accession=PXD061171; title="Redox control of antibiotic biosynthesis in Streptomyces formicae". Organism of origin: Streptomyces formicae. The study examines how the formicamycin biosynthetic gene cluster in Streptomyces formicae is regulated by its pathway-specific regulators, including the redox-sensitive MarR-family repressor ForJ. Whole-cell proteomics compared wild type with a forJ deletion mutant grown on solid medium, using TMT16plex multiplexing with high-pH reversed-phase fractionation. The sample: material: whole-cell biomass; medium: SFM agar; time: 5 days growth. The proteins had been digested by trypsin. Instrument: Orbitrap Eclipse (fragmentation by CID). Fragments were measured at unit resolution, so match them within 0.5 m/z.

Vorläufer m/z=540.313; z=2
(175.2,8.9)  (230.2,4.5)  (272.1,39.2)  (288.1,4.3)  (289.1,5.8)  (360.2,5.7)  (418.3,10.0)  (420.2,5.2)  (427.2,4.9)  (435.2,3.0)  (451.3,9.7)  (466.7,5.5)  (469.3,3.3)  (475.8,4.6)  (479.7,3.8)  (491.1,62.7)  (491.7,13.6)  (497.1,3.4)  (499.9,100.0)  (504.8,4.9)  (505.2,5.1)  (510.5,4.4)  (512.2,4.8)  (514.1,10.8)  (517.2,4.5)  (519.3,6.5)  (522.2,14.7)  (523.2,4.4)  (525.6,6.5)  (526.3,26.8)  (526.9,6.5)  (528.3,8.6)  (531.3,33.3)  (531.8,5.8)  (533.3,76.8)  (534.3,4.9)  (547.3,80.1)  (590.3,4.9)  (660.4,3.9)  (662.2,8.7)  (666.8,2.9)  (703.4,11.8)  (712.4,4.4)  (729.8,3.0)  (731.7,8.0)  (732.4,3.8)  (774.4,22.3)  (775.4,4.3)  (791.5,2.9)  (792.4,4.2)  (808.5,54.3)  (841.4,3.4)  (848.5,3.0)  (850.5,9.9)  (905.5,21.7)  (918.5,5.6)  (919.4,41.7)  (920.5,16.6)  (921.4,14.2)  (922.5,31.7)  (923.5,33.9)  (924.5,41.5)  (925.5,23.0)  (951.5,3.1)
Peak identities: 175.2 (y1 +R) | 547.3 (y5) | 662.2 (y6 +D) | 418.3 (b1 +(+304.21)-L) | 533.3 (b2 +D) | 590.3 (b3 +G) | 703.4 (b4 +I) | 774.4 (b5 +A) | 905.5 (b6 +M) | 288.1 (y2-H2O) | 289.1 (y2-NH3) | 360.2 (y3-NH3) | 505.2 (a2) | 531.3 (precursor-H2O(2+)) | 534.3 (b2 M+1) | 775.4 (b5 M+1)
Peptide: (+304.21)-LDGIAMR (high)
PTMs: a TMTpro tag on the N-terminus | Formula: C40[13C]7H83N11[15N]2O13S | Bond coverage: 6 of 6